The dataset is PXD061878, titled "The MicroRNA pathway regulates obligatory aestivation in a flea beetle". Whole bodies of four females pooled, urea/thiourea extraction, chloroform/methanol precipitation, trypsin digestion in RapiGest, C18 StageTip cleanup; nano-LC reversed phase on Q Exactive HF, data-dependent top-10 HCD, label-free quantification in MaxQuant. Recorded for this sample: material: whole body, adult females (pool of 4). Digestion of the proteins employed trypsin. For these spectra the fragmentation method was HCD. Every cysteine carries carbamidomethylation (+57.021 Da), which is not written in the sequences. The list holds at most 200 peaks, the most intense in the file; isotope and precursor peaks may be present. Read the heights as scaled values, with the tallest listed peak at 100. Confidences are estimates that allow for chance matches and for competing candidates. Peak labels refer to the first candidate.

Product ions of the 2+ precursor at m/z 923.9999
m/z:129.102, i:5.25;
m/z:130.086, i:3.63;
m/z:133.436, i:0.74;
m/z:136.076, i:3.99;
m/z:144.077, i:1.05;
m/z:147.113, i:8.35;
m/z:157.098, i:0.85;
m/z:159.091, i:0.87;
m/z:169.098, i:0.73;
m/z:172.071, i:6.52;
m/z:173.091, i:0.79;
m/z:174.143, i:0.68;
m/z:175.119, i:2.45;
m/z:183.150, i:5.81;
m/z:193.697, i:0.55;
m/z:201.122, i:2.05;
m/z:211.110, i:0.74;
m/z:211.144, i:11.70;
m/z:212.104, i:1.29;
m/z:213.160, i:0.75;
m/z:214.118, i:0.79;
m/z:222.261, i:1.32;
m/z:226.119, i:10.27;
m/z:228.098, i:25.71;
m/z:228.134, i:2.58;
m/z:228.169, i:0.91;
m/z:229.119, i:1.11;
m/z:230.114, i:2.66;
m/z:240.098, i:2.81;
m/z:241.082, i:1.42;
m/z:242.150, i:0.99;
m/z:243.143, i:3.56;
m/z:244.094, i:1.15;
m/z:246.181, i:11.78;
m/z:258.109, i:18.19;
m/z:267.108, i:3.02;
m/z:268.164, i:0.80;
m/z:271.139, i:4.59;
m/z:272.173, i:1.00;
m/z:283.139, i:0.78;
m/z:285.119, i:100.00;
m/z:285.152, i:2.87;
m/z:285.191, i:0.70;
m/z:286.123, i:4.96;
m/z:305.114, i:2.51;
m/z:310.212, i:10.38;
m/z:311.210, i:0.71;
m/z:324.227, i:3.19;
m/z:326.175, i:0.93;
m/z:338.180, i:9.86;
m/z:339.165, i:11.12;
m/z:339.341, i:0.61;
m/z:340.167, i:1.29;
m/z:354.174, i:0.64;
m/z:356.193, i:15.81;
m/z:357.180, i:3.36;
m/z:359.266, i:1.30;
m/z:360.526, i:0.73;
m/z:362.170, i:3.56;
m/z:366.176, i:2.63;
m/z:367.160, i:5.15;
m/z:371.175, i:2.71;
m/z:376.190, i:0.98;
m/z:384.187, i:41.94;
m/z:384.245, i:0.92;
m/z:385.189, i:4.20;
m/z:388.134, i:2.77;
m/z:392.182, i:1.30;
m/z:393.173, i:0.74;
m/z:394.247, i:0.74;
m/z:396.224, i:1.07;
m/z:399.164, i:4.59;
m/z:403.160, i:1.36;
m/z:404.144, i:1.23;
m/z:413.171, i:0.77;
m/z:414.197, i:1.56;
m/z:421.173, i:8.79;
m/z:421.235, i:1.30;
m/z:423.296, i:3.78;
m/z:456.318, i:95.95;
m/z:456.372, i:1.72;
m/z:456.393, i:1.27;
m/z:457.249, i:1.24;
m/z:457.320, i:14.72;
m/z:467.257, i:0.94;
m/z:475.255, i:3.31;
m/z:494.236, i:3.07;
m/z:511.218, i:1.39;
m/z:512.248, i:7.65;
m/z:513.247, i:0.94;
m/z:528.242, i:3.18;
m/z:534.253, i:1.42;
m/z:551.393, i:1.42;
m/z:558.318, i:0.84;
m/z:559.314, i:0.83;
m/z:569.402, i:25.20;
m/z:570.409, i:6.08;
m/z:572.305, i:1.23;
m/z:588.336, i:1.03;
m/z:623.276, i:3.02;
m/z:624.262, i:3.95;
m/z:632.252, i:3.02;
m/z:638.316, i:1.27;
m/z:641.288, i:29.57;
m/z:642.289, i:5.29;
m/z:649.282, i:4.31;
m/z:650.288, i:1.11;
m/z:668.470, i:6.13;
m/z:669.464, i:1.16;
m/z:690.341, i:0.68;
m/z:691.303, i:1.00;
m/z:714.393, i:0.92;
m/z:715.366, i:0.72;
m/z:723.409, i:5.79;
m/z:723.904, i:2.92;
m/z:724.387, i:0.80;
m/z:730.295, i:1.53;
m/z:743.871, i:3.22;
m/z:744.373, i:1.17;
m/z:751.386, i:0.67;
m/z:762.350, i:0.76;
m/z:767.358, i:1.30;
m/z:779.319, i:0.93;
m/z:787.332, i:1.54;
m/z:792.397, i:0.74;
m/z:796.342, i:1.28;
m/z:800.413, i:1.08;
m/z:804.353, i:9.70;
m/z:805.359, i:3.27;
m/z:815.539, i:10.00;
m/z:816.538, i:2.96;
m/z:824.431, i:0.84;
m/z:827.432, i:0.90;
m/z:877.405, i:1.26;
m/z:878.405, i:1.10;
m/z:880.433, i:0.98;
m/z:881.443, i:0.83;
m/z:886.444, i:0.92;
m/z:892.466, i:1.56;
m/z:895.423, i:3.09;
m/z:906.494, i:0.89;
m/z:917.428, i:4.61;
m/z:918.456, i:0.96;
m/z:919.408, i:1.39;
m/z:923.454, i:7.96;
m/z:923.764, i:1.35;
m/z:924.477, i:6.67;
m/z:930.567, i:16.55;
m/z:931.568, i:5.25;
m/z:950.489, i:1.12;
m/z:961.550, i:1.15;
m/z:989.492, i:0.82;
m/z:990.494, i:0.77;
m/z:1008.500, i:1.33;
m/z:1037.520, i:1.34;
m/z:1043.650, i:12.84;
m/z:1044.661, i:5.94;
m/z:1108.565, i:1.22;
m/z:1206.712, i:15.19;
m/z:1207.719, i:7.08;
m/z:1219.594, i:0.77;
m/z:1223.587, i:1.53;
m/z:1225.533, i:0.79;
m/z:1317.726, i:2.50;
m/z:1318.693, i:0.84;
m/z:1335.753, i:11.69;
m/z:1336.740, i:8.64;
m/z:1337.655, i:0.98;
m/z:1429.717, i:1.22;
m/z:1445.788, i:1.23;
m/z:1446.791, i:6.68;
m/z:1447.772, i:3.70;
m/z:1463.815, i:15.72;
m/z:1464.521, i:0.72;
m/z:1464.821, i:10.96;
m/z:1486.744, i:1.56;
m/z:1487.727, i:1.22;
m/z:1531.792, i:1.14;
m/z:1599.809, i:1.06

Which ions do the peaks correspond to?
y1 147.113 | y2 246.181 | y3 359.266 | y4 456.318 | y5 569.402 | y6 668.470 | y7 815.539 | y8 930.567 | y9 1043.650 | y10 1206.712 | y11 1335.753 | y12 1463.815 | b2 228.098 | b3 285.119 | b4 384.187 | b5 512.248 | b6 641.288 | b7 804.353 | b8 917.428 | y1-H2O 129.102 | y1-NH3 130.086 | y2-H2O 228.169 | y12-NH3 1446.791 | y12-H2O++ 723.409 | b3-H2O 267.108 | b4-H2O 366.176 | b4-NH3 367.160 | b5-H2O 494.236 | b6-H2O 623.276 | b6-NH3 624.262 | b7-NH3 787.332 | a4 356.193 | internal-NG-CO 144.077 | internal-GV 157.098 | internal-NG 172.071 | internal-LP-CO 183.150 | internal-LD-CO 201.122 | internal-LP 211.144 | internal-VL 213.160 | internal-VQ 228.134 | internal-LD 229.119 | internal-QE-CO 230.114 | internal-QE-H2O 240.098 | internal-QE 258.109 | internal-NGV 271.139 | internal-VLP 310.212 | internal-LPL 324.227 | internal-VQE-H2O 339.165 | internal-VQE 357.180 | internal-DFV 362.170 | internal-LDF 376.190 | internal-YLD 392.182 | internal-QEY-H2O 403.160 | internal-GVQE 414.197 | internal-QEY 421.173 | internal-VLPL 423.296 | internal-LDFV 475.255 | internal-QEYL 534.253 | imm Y 136.076 | b3 isotope 286.123 | internal-VQE-H2O isotope 340.167 | b4 isotope 385.189 | b5 isotope 513.247 | y5 isotope 570.409 | b6 isotope 642.289 | y12-H2O++ isotope 723.904 | b7 isotope 805.359 | y7 isotope 816.538 | y8 isotope 931.568 | y9 isotope 1044.661 | y10 isotope 1207.719 | y12 isotope 1464.821

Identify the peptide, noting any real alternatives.
[Acetyl]-ANGVQEYLDFVLPLVK
Confidence: 99%

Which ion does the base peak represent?
Identity of m/z 285.119: b3 - the first 3 residues (ANG), charge 1+.

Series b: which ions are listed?
b2, b3, b4, b5, b6, b7 and b8.